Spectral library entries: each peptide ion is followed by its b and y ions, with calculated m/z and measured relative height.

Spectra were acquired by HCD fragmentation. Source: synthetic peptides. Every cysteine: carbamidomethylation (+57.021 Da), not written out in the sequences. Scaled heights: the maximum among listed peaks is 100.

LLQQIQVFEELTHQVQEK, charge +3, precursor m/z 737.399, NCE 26
(147.113 | 4.2) "y1"
(227.175 | 48.8) "b2"
(276.155 | 4.9) "y2"
(355.234 | 26.5) "b3"
(384.704 | 2.2) "y6^2"
(404.214 | 5.8) "y3"
(435.227 | 2.7) "y7^2"
(483.293 | 19.3) "b4"
(491.769 | 2.7) "y8^2"
(503.282 | 4.5) "y4"
(556.291 | 3.1) "y9^2"
(596.377 | 11.3) "b5"
(620.812 | 6.7) "y10^2"
(631.341 | 7.0) "y5"
(694.346 | 46.2) "y11^2"
(724.435 | 2.5) "b6"
(743.880 | 35.3) "y12^2"
(768.400 | 9.5) "y6"
(807.910 | 79.3) "y13^2"
(823.504 | 1.8) "b7"
(864.452 | 71.5) "y14^2"
(869.448 | 9.2) "y7"
(928.481 | 85.0) "y15^2"
(982.532 | 5.0) "y8"
(992.510 | 100.0) "y16^2"
(1032.542 | 1.0) "b17^2"
(1049.052 | 10.5) "y17^2"
(1111.574 | 3.3) "y9"
(1240.617 | 3.5) "y10"
(1387.685 | 6.5) "y11"
(1486.754 | 2.3) "y12"
(1614.812 | 0.9) "y13"

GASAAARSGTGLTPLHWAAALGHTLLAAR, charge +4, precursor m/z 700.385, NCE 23
(129.066 | 9.1) "b2"
(175.119 | 9.7) "y1"
(216.098 | 5.3) "b3"
(261.161 | 20.2) "y7^3"
(317.193 | 8.0) "y3"
(391.238 | 20.1) "y7^2"
(419.748 | 9.2) "y8^2"
(430.277 | 16.1) "y4"
(496.613 | 7.8) "y14^3"
(500.762 | 11.1) "b12^2"
(543.361 | 22.7) "y5"
(551.286 | 44.8) "b13^2"
(566.658 | 63.4) "y16^3"
(582.846 | 14.1) "y12^2"
(599.812 | 6.3) "b14^2"
(600.341 | 21.0) "y17^3"
(644.409 | 34.7) "y6"
(656.354 | 7.5) "b15^2"
(673.357 | 5.5) "b22^3"
(675.886 | 32.4) "y13^2"
(719.043 | 42.6) "b23^3"
(724.884 | 28.7) "b16^2"
(729.364 | 5.1) "b9"
(744.415 | 32.5) "y14^2"
(752.726 | 30.0) "b24^3"
(790.421 | 7.5) "b25^3"
(790.777 | 14.3) "y23^3"
(814.456 | 15.7) "y24^3"
(817.924 | 5.8) "b17^2"
(828.115 | 7.6) "b26^3"
(838.135 | 29.7) "y25^3"
(849.484 | 100.0) "y16^2"
(861.814 | 20.8) "y26^3"
(887.433 | 15.6) "b11"
(888.961 | 10.9) "b19^2"
(890.824 | 27.6) "y27^3"
(900.007 | 24.5) "y17^2"
(914.503 | 5.5) "y28^3"
(924.479 | 20.6) "b20^2"
(1000.517 | 15.2) "b12"
(1009.532 | 18.8) "b22^2"
(1101.565 | 32.1) "b13"
(1311.702 | 9.0) "b15"

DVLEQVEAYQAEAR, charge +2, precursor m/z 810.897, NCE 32
(175.119 | 20.6) "y1"
(215.103 | 63.2) "b2"
(246.156 | 24.0) "y2"
(328.187 | 30.9) "b3"
(375.199 | 8.8) "y3"
(446.236 | 16.8) "y4"
(457.229 | 18.2) "b4"
(574.294 | 25.9) "y5"
(585.288 | 10.7) "b5"
(684.356 | 6.8) "b6"
(737.358 | 39.6) "y6"
(808.395 | 49.3) "y7"
(813.399 | 1.8) "b7"
(937.437 | 100.0) "y8"
(1036.506 | 60.8) "y9"
(1164.564 | 41.5) "y10"
(1293.607 | 27.5) "y11"
(1406.691 | 6.2) "y12"
(1446.675 | 1.4) "b13"

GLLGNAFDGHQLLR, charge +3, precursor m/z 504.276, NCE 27
(171.113 | 19.0) "b2"
(175.119 | 5.0) "y1"
(284.197 | 5.1) "b3"
(288.203 | 3.2) "y2"
(333.706 | 0.9) "y5^2"
(341.218 | 1.3) "b4"
(362.217 | 4.5) "y6^2"
(401.287 | 4.1) "y3"
(419.730 | 4.3) "y7^2"
(493.264 | 16.4) "y8^2"
(528.783 | 18.9) "y9^2"
(529.346 | 4.4) "y4"
(585.804 | 21.8) "y10^2"
(614.315 | 100.0) "y11^2"
(666.405 | 3.1) "y5"
(670.857 | 71.8) "y12^2"
(723.426 | 9.2) "y6"
(838.453 | 13.5) "y7"
(985.521 | 8.3) "y8"
(1056.558 | 2.2) "y9"